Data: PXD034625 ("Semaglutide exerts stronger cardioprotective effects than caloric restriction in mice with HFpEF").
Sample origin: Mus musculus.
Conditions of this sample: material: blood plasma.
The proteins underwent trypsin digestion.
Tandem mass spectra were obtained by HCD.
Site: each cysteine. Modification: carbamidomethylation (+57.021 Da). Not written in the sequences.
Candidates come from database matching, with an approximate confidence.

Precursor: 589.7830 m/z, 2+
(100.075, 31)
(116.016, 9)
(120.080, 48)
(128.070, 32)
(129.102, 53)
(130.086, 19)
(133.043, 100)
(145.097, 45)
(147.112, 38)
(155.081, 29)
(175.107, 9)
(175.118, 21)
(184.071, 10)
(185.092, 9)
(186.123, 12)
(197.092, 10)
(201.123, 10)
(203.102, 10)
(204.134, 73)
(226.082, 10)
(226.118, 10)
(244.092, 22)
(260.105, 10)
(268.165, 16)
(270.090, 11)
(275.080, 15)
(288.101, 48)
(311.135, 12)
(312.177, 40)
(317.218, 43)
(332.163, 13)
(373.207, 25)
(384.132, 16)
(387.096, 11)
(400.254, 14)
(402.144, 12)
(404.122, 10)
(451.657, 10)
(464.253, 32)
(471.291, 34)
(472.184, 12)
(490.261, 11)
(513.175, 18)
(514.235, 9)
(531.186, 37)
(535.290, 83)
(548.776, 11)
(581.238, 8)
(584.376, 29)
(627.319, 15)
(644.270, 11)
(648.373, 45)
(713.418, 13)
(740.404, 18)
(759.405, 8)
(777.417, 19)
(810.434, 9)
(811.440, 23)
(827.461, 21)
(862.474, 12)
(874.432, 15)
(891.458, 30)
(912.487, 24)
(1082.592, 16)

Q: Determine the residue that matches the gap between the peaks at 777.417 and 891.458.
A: The gap equals 114.041 and corresponds to asparagine (N), which has a residue mass of 114.043.

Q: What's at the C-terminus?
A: Lysine [K].

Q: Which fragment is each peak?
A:
100.075 a1
128.070 b1
129.102 y1-H2O
130.086 y1-NH3
133.043 imm. C(cam)
147.112 y1
186.123 y2-H2O
204.134 y2
226.082 int. NE-H2O
244.092 int. NE
260.105 a2
270.090 b2-H2O
275.080 int. CN
288.101 b2
317.218 y3
332.163 int. LAM[Oxidation]
384.132 b3-H2O
400.254 y4-CH4SO
402.144 b3
404.122 int. CNE
464.253 y4
471.291 y5-CH4SO
513.175 b4-H2O
531.186 b4
535.290 y5
584.376 y6-CH4SO
644.270 b5
648.373 y6
713.418 y7-CH4SO
759.405 y7-H2O
777.417 y7
827.461 y8-CH4SO
874.432 y8-NH3
891.458 y8

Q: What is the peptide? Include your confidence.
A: [Formyl]-VCNELAM[Oxidation]LGK (confidence 90%)

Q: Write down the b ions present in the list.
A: b1, b2, b3, b4 and b5.